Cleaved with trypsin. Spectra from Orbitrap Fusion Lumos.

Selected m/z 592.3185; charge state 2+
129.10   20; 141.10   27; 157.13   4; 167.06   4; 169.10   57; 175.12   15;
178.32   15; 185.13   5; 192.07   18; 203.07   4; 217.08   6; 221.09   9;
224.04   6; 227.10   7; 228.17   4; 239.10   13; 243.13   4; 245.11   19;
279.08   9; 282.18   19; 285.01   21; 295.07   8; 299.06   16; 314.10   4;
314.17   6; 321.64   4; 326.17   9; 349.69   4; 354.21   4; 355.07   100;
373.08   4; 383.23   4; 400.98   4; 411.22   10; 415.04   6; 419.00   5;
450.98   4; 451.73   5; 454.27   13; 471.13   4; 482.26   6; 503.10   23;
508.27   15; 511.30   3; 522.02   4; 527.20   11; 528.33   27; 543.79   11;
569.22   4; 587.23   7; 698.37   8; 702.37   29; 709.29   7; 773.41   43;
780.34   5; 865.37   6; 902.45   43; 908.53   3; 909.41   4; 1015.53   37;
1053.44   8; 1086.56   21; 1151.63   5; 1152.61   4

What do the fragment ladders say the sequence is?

The 2+ precursor ion, m/z 592.3185, has neutral mass 1182.622 Da.

y ions read from the C-terminal end; the starting point is water plus a proton (19.018):
y1 175.12: +156.10 = R
y(n) 528.33: +353.21 = a stretch of undetermined residues
y(n) 702.37: +174.04 = C(+71.04)
y(n) 773.41: +71.04 = A
y(n) 902.45: +129.04 = E
y(n) 1015.53: +113.08 = L/I
y(n) 1086.56: +71.03 = A
Mass difference, last y ion to MH+: 97.07 = P

In the b series, reading runs from the N-terminus and begins at a proton (1.007):
b2 169.10: +168.09 = a gap (could be A + P, in either order)
b3 282.18: +113.08 = L/I
b4 411.22: +129.04 = E
b5 482.26: +71.04 = A

Putting the steps together: PALEAC(+71.04)[353.21]R. This is not a full sequence. Read L as L or I.

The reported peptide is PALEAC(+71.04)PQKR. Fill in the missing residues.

353.21 Da is PQK, whose residues add up to 353.206.
Peptide mass: 1182.618 Da (calculated).

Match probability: 99%
Fragment assignments: a(2) = 141.10, internal AL-CO = 157.13, b(2) = 169.10, y(1) = 175.12, internal AL = 185.13, internal LE = 243.13, b(3) = 282.18, internal ALE = 314.17, internal PQK = 354.21, b(4) = 411.22, y(7)++ = 451.73, a(5) = 454.27, b(5) = 482.26, y(8)++ = 508.27, y(4)-NH3 = 511.30, y(4) = 528.33, y(9)++ = 543.79, y(5) = 702.37, y(6) = 773.41, y(7) = 902.45, y(8) = 1015.53, y(9) = 1086.56